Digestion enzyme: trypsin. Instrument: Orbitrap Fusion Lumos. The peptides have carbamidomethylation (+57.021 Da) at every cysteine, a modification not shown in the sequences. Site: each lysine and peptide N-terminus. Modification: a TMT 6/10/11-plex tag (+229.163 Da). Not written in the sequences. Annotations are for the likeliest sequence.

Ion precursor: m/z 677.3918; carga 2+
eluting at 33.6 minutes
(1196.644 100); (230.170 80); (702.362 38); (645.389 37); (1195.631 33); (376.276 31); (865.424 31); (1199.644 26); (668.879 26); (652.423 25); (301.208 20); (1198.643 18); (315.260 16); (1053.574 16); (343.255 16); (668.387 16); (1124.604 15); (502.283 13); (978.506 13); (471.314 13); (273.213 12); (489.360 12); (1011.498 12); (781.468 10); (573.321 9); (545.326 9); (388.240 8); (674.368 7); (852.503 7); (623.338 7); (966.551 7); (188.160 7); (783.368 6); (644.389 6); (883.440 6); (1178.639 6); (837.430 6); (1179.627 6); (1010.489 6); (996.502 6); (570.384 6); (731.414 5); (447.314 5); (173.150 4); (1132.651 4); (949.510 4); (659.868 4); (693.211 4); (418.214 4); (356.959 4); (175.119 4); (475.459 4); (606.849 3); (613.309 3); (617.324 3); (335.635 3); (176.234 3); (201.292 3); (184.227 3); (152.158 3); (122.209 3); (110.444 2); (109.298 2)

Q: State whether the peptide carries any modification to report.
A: No.

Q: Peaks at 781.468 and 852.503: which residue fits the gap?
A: The interval measures 71.035 and matches alanine (A), residue mass 71.037.

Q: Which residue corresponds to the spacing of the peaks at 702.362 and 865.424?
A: That is a gap of 163.062, so it matches tyrosine (Y) (residue mass 163.063).

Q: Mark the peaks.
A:
376.276  y1
489.360  y2
652.423  y3
781.468  y4
852.503  y5
966.551  y6
1053.574  y7
301.208  b1
388.240  b2
502.283  b3
573.321  b4
702.362  b5
865.424  b6
978.506  b7
273.213  a1
545.326  a4
674.368  a5
837.430  a6
668.387  parent-H2O 2+
668.879  parent-NH3 2+
230.170  whole tag

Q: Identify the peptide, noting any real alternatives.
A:
* ASNAEYLK | 99%

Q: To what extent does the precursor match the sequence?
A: We calculate m/z 677.3926, so the error is -1.1 ppm.